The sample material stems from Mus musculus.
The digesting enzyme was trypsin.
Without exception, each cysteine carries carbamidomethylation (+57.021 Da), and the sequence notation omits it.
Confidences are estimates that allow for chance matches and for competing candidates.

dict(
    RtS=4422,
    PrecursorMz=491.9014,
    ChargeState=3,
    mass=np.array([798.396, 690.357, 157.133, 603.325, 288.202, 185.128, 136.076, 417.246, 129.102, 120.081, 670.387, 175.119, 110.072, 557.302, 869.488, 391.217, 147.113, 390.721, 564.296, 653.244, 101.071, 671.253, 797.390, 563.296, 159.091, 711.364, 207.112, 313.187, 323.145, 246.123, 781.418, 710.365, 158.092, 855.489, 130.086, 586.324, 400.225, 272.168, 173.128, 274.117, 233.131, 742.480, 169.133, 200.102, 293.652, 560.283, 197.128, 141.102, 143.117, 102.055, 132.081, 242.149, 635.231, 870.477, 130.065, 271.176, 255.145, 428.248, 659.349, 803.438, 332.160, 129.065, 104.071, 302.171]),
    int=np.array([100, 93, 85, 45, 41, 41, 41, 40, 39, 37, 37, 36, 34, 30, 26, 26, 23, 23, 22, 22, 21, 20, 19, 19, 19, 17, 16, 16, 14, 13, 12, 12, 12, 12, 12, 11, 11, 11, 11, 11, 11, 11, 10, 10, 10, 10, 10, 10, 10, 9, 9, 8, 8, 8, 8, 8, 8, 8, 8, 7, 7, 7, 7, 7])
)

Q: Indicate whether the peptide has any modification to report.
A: The answer is no.

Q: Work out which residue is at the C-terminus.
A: It is arginine (R).

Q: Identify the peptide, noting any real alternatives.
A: NAHCTSISWELR
How sure: confident, 99%
Other contenders: n/a

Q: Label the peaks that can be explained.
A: 102.06 [E immonium], 110.07 [H immonium], 158.09 [a2], 159.09 [W immonium], 175.12 [y1], 271.18 [y2-NH3], 288.20 [y2], 293.65 [y4-NH3(2+)], 302.17 [int TSI], 323.15 [b3], 417.25 [y3], 603.33 [y4], 653.24 [b6-H2O], 671.25 [b6], 690.36 [y5], 803.44 [y6]

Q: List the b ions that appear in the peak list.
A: b3 and b6.

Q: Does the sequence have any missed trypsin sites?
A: No, none.